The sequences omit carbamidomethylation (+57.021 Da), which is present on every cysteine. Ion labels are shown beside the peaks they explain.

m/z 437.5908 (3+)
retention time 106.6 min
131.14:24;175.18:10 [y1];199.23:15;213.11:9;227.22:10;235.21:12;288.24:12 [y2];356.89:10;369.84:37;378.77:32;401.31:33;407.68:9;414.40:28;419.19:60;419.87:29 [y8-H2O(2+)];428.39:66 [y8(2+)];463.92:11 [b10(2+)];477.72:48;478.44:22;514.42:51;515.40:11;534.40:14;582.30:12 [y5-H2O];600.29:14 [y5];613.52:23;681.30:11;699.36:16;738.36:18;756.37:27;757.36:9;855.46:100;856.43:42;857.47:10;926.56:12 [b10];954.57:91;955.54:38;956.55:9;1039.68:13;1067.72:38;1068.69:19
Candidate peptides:
#1 AAKALGQATNPIR (confidence 90%)
PTMs: none; Matched intensity: 16%; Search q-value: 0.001; Residues whose order the peaks leave open: A1-L5, G6-A8, T9-N10

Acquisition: The sample was digested using trypsin. Recorded with HCD fragmentation (instrument: Orbitrap Fusion). Low-resolution MS/MS; allow 0.5 m/z on fragment masses.